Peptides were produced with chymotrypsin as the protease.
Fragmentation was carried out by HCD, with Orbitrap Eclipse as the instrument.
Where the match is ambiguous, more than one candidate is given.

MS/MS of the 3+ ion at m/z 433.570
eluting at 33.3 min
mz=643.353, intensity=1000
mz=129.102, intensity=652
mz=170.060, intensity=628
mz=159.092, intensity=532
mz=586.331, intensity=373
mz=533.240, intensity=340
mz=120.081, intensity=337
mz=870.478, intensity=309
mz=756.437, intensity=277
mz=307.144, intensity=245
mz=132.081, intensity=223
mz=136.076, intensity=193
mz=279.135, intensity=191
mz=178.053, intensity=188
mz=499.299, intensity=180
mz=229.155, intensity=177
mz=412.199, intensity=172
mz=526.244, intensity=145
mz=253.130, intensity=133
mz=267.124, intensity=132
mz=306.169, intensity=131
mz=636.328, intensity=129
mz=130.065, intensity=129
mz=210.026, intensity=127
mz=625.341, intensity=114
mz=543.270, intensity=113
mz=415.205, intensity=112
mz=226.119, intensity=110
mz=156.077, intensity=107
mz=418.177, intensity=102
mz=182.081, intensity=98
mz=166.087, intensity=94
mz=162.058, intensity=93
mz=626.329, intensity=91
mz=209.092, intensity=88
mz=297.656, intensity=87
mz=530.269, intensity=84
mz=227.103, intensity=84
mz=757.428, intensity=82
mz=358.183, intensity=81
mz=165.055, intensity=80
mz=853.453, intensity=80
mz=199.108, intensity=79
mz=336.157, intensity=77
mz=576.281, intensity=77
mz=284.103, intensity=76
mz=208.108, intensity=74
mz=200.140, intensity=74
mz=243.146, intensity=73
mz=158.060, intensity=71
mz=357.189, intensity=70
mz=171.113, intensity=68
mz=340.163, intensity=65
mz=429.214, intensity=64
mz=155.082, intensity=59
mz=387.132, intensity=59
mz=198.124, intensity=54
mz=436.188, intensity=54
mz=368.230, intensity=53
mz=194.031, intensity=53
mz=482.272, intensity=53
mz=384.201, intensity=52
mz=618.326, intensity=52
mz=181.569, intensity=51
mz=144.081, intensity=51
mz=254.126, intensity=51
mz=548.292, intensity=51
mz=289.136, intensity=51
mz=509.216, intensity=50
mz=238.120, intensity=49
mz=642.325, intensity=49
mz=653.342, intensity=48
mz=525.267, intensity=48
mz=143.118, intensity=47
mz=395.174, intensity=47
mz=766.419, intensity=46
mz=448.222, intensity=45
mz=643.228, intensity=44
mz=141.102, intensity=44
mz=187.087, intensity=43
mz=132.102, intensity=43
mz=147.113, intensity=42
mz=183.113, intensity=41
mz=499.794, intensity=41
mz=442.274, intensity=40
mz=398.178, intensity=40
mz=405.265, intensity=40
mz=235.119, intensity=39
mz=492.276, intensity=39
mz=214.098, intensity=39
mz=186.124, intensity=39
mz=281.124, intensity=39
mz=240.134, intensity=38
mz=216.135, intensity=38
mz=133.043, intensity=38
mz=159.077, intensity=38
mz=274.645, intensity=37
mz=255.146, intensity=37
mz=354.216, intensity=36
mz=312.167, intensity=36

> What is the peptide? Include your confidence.
WNKNIGSNRPL (confidence 99%)

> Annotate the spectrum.
643.353	y6
159.092	immonium W
586.331	y5
870.478	y8
756.437	y7
499.299	y4
229.155	y2
412.199	b3-NH3
526.244	b4-NH3
625.341	y6-H2O
543.270	b4
415.205	GSNR internal
626.329	y6-NH3
358.183	SNR internal
853.453	y8-NH3
284.103	b2-NH3
357.189	b6++
368.230	y3-NH3
482.272	y4-NH3
132.102	y1
499.794	y9++

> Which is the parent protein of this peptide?
Succinate dehydrogenase cytochrome b560 subunit, mitochondrial (SDHC, Q99643), residues 42 to 52.

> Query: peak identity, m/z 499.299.
The ion at m/z 499.299 is y4, corresponding to the last 4 residues (NRPL), charge 1+.

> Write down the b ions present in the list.
b4 and b6.

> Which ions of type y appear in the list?
y1, y2, y4, y5, y6, y7, y8 and y9.